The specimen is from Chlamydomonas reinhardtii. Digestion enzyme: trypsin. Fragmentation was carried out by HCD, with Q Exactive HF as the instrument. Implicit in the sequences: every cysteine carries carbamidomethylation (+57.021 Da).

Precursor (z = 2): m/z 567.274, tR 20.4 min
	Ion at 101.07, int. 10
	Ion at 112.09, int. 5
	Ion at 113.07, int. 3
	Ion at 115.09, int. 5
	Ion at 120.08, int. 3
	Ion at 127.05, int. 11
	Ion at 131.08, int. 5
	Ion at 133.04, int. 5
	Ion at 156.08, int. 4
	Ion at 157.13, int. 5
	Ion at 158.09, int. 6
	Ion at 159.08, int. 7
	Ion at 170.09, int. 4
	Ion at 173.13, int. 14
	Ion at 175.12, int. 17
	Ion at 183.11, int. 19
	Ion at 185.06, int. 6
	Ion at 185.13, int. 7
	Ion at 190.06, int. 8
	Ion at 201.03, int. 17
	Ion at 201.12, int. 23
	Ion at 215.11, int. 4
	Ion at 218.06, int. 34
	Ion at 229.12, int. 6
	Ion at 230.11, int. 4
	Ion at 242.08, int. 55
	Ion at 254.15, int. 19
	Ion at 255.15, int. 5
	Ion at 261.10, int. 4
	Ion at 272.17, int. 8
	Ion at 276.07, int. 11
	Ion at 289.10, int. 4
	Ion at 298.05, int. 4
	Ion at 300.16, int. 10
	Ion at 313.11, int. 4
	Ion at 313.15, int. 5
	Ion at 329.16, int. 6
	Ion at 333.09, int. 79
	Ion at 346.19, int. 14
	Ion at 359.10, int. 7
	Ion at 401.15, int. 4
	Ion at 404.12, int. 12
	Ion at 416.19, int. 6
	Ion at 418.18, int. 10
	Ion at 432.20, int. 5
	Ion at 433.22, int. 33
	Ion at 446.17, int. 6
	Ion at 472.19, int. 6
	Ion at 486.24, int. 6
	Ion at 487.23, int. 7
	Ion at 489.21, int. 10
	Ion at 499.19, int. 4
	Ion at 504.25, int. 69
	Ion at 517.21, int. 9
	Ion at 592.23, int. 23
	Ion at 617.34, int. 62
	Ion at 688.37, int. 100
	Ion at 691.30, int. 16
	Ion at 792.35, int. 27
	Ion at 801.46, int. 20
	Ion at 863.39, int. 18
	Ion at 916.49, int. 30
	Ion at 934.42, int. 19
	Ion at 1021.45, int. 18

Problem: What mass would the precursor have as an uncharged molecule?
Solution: By the relation M = (m/z − 1.00728) × 2, M is 1132.533 Da.

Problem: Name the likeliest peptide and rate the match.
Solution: GCDIAIASGGGR, probability 99%

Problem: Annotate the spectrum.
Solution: 175.12: y1 | 346.19: y4 | 433.22: y5 | 504.25: y6 | 617.34: y7 | 688.37: y8 | 801.46: y9 | 916.49: y10 | 218.06: b2 | 333.09: b3 | 446.17: b4 | 517.21: b5 | 158.09: y1-NH3 | 215.11: y2-NH3 | 329.16: y4-NH3 | 416.19: y5-NH3 | 486.24: y6-H2O | 487.23: y6-NH3 | 499.19: b5-H2O | 190.06: a2 | 418.18: a4 | 489.21: a5 | 131.08: AS-CO internal | 157.13: IA-CO internal | 159.08: AS internal | 185.13: IA internal | 229.12: DI internal | 276.07: CD internal | 300.16: DIA internal | 112.09: imm(R-NH3) | 133.04: imm(C(cam))
Probable co-eluting peptide: ISAATVCCPR, charge 2, m/z 567.78; its peaks: 201.12: b2 | 432.20: y3 | 592.23: y4 | 691.30: y5 | 792.35: y6 | 863.39: y7 | 934.42: y8 | 1021.45: y9